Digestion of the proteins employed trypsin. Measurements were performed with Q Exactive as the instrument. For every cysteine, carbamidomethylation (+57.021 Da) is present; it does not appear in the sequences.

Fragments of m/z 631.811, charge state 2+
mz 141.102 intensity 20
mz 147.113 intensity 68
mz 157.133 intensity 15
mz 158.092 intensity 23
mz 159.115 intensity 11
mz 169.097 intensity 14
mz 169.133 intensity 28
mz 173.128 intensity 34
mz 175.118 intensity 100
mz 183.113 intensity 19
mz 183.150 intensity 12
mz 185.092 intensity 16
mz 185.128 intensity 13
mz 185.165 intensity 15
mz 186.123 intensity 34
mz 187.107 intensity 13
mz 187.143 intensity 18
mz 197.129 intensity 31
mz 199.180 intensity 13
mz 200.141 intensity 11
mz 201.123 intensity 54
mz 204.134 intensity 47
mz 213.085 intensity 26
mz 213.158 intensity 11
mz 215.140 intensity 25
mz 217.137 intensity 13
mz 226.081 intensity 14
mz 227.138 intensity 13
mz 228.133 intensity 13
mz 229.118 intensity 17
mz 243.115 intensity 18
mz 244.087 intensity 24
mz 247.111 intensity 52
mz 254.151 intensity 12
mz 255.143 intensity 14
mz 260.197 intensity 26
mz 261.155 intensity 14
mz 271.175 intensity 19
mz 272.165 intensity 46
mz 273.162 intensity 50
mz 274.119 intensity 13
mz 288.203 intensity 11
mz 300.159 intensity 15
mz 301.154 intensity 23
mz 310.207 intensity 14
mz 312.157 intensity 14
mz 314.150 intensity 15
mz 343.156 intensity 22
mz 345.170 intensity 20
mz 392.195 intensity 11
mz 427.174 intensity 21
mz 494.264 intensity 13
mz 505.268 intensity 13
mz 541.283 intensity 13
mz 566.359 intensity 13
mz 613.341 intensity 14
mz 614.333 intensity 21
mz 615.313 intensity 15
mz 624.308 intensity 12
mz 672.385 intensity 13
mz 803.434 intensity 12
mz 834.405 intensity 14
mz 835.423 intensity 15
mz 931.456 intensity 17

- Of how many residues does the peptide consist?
  Number of residues: 11.

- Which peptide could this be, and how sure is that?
  * ISMPDVDLNMK (99%)

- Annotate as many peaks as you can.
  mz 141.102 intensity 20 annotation unknown
mz 147.113 intensity 68 annotation y1
mz 157.133 intensity 15 annotation unknown
mz 158.092 intensity 23 annotation unknown
mz 159.115 intensity 11 annotation unknown
mz 169.097 intensity 14 annotation unknown
mz 169.133 intensity 28 annotation unknown
mz 173.128 intensity 34 annotation a2
mz 175.118 intensity 100 annotation unknown
mz 183.113 intensity 19 annotation b2-H2O
mz 183.150 intensity 12 annotation unknown
mz 185.092 intensity 16 annotation unknown
mz 185.128 intensity 13 annotation unknown
mz 185.165 intensity 15 annotation unknown
mz 186.123 intensity 34 annotation unknown
mz 187.107 intensity 13 annotation unknown
mz 187.143 intensity 18 annotation unknown
mz 197.129 intensity 31 annotation unknown
mz 199.180 intensity 13 annotation unknown
mz 200.141 intensity 11 annotation unknown
mz 201.123 intensity 54 annotation b2
mz 204.134 intensity 47 annotation unknown
mz 213.085 intensity 26 annotation unknown
mz 213.158 intensity 11 annotation unknown
mz 215.140 intensity 25 annotation unknown
mz 217.137 intensity 13 annotation unknown
mz 226.081 intensity 14 annotation unknown
mz 227.138 intensity 13 annotation unknown
mz 228.133 intensity 13 annotation unknown
mz 229.118 intensity 17 annotation unknown
mz 243.115 intensity 18 annotation unknown
mz 244.087 intensity 24 annotation unknown
mz 247.111 intensity 52 annotation unknown
mz 254.151 intensity 12 annotation unknown
mz 255.143 intensity 14 annotation unknown
mz 260.197 intensity 26 annotation unknown
mz 261.155 intensity 14 annotation unknown
mz 271.175 intensity 19 annotation unknown
mz 272.165 intensity 46 annotation unknown
mz 273.162 intensity 50 annotation unknown
mz 274.119 intensity 13 annotation unknown
mz 288.203 intensity 11 annotation unknown
mz 300.159 intensity 15 annotation unknown
mz 301.154 intensity 23 annotation unknown
mz 310.207 intensity 14 annotation unknown
mz 312.157 intensity 14 annotation unknown
mz 314.150 intensity 15 annotation b3-H2O
mz 343.156 intensity 22 annotation unknown
mz 345.170 intensity 20 annotation unknown
mz 392.195 intensity 11 annotation y3
mz 427.174 intensity 21 annotation unknown
mz 494.264 intensity 13 annotation unknown
mz 505.268 intensity 13 annotation unknown
mz 541.283 intensity 13 annotation unknown
mz 566.359 intensity 13 annotation unknown
mz 613.341 intensity 14 annotation unknown
mz 614.333 intensity 21 annotation unknown
mz 615.313 intensity 15 annotation unknown
mz 624.308 intensity 12 annotation unknown
mz 672.385 intensity 13 annotation unknown
mz 803.434 intensity 12 annotation unknown
mz 834.405 intensity 14 annotation y7
mz 835.423 intensity 15 annotation unknown
mz 931.456 intensity 17 annotation y8

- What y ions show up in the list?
  y1, y3, y7 and y8.

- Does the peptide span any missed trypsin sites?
  No missed cleavages.

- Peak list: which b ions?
  b2.

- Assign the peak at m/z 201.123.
  The peak at m/z 201.123 is b2: the first 2 residues (IS), charge 1+.